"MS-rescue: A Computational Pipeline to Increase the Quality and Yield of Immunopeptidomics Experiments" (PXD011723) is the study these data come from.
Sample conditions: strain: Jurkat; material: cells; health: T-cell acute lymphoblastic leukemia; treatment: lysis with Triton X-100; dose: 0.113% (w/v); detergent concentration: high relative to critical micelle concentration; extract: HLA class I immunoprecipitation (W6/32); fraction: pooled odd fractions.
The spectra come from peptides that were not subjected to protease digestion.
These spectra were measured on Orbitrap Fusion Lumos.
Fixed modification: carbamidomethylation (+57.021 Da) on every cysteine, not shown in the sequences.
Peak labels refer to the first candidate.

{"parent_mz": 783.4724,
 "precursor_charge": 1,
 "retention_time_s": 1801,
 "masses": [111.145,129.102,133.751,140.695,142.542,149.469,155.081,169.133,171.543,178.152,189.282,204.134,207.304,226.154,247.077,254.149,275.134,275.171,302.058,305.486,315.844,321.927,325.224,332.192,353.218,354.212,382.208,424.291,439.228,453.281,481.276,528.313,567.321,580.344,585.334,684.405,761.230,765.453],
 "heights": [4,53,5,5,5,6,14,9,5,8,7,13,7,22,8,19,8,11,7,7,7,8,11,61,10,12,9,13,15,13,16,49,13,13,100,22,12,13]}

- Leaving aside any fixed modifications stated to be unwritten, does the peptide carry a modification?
  No, none.

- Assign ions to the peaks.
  {"204.134": "y2+ +GK", "275.171": "y3+ +A", "332.192": "y4+ +G", "528.313": "y6+ +PV", "585.334": "y7+ +G", "684.405": "y8+ +V", "353.218": "b4+", "580.344": "b7+ +VGA", "129.102": "y1-H2O+", "325.224": "a4+", "765.453": "parent-H2O+", "155.081": "internal GP", "254.149": "internal VGP", "382.208": "internal PVGAG"}

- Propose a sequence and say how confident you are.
  1. VVGPVGAGK (confidence 99%)

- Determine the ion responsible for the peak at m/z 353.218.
  Peak m/z 353.218 -> b4+: the first 4 residues (VVGP), charge 1+.

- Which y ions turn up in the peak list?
  y2, y3, y4, y6, y7 and y8.

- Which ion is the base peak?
  mz=585.334; ion=y7+; description=the last 7 residues (GPVGAGK), charge 1+

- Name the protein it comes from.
  ATP-binding cassette sub-family C member 4 (ABCC4, O15439), residues 443 to 451; the same sequence is also encoded elsewhere (other genes: 1).